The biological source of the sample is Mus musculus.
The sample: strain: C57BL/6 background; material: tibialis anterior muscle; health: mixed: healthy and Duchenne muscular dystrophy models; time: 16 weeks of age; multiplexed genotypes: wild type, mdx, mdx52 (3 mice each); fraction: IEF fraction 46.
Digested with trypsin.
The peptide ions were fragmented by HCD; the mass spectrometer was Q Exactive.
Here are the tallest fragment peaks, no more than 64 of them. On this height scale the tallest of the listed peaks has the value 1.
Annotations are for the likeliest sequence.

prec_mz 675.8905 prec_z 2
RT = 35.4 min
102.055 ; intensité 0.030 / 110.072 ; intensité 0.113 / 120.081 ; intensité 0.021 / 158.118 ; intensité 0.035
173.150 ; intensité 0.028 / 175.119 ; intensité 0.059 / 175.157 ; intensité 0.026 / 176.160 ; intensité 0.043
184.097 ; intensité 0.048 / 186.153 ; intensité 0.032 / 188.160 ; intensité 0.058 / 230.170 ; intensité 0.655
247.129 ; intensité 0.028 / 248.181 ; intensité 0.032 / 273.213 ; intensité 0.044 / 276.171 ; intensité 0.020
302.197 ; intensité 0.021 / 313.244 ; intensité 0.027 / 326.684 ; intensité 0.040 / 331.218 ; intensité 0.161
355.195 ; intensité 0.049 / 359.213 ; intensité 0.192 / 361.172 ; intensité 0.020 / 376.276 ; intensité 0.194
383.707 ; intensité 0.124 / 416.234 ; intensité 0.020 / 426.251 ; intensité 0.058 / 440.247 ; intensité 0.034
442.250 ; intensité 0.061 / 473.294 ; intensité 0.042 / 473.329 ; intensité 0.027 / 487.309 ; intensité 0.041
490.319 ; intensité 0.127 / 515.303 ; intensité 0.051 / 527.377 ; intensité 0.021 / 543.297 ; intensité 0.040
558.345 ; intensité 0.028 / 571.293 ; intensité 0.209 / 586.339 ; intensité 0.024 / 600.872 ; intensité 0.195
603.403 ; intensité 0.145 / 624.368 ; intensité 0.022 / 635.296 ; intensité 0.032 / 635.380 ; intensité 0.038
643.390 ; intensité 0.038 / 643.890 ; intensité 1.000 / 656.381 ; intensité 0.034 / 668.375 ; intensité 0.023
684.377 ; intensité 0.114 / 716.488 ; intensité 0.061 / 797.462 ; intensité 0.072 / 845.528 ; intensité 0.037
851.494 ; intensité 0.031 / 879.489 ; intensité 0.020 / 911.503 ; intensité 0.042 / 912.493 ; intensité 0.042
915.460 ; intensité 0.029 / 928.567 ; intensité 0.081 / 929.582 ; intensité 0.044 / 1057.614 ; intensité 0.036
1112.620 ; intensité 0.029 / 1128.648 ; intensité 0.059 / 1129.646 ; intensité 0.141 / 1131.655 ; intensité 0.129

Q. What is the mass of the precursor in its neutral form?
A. With 1.00728 as the proton mass, (m/z − 1.00728) × 2 = 1349.766 Da.

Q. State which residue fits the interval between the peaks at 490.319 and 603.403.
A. Peak-to-peak difference 113.084; matches leucine or isoleucine (L/I), residue mass 113.084.

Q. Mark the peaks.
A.
376.276  y1 +K(tmt)
490.319  y2 +N
603.403  y3 +L
716.488  y4 +I
845.528  y5 +E
359.213  b1 +(tmt)-E
635.296  b3 +M(ox)E
473.294  y2-NH3
928.567  y6-CH4SO
442.250  b2-CH4SO
571.293  b3-CH4SO
684.377  b4-CH4SO
797.462  b5-CH4SO
911.503  b6-CH4SO
331.218  a1
643.890  parent-CH4SO 2+
102.055  imm. E
230.170  tag ion

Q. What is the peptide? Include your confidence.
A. {"(tmt)-EM(ox)EILNK(tmt)": 0.99}

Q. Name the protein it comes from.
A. CRK SH3-binding GNRP (Rapgef1, Q3UHC1), residues 256 to 262.

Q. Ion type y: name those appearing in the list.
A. y1, y2, y3, y4 and y5.